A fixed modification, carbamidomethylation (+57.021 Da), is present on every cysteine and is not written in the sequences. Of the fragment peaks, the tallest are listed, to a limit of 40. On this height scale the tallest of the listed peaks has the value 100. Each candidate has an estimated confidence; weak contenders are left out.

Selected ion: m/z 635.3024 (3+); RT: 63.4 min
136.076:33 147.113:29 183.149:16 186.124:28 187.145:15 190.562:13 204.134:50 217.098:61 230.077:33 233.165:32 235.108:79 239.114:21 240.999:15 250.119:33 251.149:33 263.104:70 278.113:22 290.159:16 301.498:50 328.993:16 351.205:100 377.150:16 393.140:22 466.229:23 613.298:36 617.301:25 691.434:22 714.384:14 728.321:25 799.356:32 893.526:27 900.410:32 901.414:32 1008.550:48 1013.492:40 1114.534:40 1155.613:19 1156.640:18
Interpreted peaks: 147.113 (y1) | 204.134 (y2) | 351.205 (y3) | 466.229 (y4) | 613.298 (y5) | 728.321 (y6) | 799.356 (y7) | 900.410 (y8) | 1013.492 (y9) | 1114.534 (y10) | 263.104 (b2) | 377.150 (b3) | 186.124 (y2-18) | 617.301 (y11-18^2) | 235.108 (a2) | 230.077 (int. DN) | 239.114 (int. HT) | 250.119 (int. NY-28) | 251.149 (int. LH) | 278.113 (int. NY) | 393.140 (int. DNY) | 136.076 (immonium Y) | 901.414 (y8 isotope)
Peptide matches: {"FDNYLHTLTADFDFGK": "99%"}
PTMs: none; Chemical formula: C89H122N20O27; Monoisotopic mass: 1902.8788 Da; Matched intensity: 69%; Backbone bonds with an ion: 12 of 15; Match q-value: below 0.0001; Precursor neutral mass: 1902.885 Da

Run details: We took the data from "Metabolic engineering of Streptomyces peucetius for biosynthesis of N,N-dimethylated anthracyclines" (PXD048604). Taxonomy: Streptomyces peucetius subsp. caesius. The protein sample was treated with trypsin for digestion. Acquisition details: instrument Q Exactive HF, fragmentation HCD.